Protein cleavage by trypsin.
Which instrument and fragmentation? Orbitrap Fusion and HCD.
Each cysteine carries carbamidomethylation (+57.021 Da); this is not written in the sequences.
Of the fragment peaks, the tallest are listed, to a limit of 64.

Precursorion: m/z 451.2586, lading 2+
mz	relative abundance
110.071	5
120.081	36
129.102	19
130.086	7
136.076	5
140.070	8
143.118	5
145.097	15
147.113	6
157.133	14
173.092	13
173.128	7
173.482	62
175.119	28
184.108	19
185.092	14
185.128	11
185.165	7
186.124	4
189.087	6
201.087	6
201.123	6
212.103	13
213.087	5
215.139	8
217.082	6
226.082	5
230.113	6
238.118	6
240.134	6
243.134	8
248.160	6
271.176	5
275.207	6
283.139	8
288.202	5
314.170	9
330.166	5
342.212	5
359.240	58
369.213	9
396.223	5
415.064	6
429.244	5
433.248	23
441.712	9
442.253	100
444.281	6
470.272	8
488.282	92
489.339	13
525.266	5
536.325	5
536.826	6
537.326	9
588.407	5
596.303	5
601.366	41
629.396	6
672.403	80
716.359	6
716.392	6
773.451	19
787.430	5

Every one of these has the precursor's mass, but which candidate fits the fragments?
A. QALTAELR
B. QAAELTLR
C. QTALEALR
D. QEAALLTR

Choice C (QTALEALR). Match counts for b and y ions: 4 for A, 3 for B, 8 for C and 2 for D.

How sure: 99%
Ions assigned:
mz,ion
145.097,int. TA-CO
157.133,int. AL-CO
173.092,int. TA
175.119,y1
185.128,int. AL
201.087,int. EA
212.103,b2-H2O
213.087,b2-NH3
215.139,int. LE-CO
230.113,b2
243.134,int. LE
271.176,y2-NH3
283.139,b3-H2O
288.202,y2
314.170,int. ALE
342.212,y3-NH3
359.240,y3
396.223,b4-H2O
442.253,parent-H2O 2+
470.272,y4-H2O
488.282,y4
525.266,b5-H2O
596.303,b6-H2O
601.366,y5
672.403,y6
773.451,y7